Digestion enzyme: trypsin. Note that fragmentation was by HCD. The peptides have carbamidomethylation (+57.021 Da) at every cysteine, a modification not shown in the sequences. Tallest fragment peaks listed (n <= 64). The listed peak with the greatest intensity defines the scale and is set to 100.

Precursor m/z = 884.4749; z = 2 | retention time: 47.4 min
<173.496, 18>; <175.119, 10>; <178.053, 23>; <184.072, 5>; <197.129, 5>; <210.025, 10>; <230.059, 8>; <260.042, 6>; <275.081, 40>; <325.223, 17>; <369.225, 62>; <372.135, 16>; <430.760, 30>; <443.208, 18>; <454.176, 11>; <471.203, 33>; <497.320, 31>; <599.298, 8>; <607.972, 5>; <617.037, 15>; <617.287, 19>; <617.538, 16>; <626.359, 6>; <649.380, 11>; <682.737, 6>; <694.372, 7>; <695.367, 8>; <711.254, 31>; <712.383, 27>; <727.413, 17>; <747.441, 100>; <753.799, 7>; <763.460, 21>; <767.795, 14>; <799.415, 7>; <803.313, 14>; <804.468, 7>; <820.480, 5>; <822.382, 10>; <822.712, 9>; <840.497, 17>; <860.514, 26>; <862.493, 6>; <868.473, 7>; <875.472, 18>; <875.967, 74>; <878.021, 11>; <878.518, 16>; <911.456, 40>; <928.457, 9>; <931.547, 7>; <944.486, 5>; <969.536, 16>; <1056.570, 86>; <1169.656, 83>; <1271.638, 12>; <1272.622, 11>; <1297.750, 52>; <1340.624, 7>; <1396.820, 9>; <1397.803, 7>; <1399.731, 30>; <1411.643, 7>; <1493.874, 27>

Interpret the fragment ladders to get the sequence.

The precursor's neutral mass is 1766.935 Da, given m/z 884.4749 and charge 2+.

Start at 19.018 (water plus a proton) and follow the y series from the C-terminus:
y1 175.119: +156.101 = R
y3 369.225: +194.106 = maybe P + P
y4 497.320: +128.095 = K
y5 626.359: +129.039 = E
y6 727.413: +101.054 = T
y7 840.497: +113.084 = L/I
y8 969.536: +129.039 = E
y9 1056.570: +87.034 = S
y10 1169.656: +113.086 = L/I
y11 1297.750: +128.094 = K
y12 1396.820: +99.070 = V
y13 1493.874: +97.054 = P
Delta mass, final y ion to intact peptide (MH+): 274.07 = maybe C(+57.02) + N; order not shown

b-ion ladder, read starting at the N-terminus, from a single proton (1.007):
b2 275.081: +274.074 = maybe C(+57.02) + N; order not shown
b3 372.135: +97.054 = P
b4 471.203: +99.068 = V
b5 599.298: +128.095 = K
b6 712.383: +113.085 = L/I
b7 799.415: +87.032 = S
b8 928.457: +129.042 = E
b 1271.638: +343.181 = a gap, not read here
b 1399.731: +128.093 = K
What is left from the last b ion to MH+ less water: 350.20 = a gap, not read here

Sequence with mass gaps: [gap 274.074]PVKLSELTEK[gap 194.106]R. Mass does not tell L from I, so L stands for either.

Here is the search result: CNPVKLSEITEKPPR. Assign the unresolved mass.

Gap 274.074 -> C(+57.02)N (274.074)
Gap 194.106 -> PP (194.106)
Its calculated mass is 1766.935 Da, and the precursor gives 1766.935.

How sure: almost certain, 99%
Assigned peaks:
175.119 → y1
197.129 → internal PV
275.081 → b2
325.223 → internal PVK
369.225 → y3
372.135 → b3
443.208 → a4
454.176 → b4-NH3
471.203 → b4
497.320 → y4
599.298 → b5
626.359 → y5
649.380 → y11++
694.372 → b6-H2O
712.383 → b6
727.413 → y6
747.441 → y13++
799.415 → b7
804.468 → y14++
840.497 → y7
875.472 → precursor-H2O++
875.967 → precursor-NH3++
928.457 → b8
969.536 → y8
1056.570 → y9
1169.656 → y10
1271.638 → b11
1297.750 → y11
1396.820 → y12
1399.731 → b12
1493.874 → y13